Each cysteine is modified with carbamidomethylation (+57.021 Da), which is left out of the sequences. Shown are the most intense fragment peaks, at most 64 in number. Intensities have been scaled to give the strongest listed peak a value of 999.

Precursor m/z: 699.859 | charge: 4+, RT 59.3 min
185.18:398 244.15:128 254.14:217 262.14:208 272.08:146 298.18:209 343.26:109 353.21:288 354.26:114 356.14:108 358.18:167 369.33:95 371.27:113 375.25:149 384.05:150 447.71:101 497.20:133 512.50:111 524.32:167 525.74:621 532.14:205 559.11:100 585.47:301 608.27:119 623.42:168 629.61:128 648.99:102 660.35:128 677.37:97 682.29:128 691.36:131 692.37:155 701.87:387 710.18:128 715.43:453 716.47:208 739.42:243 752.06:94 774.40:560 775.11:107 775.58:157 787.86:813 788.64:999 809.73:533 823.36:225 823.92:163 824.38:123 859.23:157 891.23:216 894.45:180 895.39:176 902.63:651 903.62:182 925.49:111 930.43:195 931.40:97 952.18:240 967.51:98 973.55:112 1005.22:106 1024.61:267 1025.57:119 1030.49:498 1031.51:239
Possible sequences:
- LASVPAGGAVAVSAAPGSAAPAAGSAPAAAEEK plus a sodium ion in place of a proton (+21.982 Da), site not determined - toss-up, 40%
Observed mass: 2795.407 Da
Fragment ions: 298.18 y2; 369.33 y7++; 739.42 y17++; 787.86 y18++; 859.23 y20++; 902.63 y21++; 185.18 b2; 272.08 b3; 371.27 b4; 894.45 b11; 660.35 b16++; 1030.49 b26++; 254.14 b3-H2O; 353.21 b4-H2O; 244.15 a3; 823.36 b10 or y19++; 952.18 y22++ or y10

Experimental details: Species of origin: Mus musculus. Conditions of this sample: material: oncogene-expressing (E1A, HRas G12V) mouse embryonic fibroblasts; genotype: Rnf144b knockdown (shRNA); medium: DMEM with 10% FBS. Proteins were subjected to digestion with trypsin. Run on Orbitrap Eclipse, fragmented with HCD. Fragment m/z values are accurate only to about 0.5.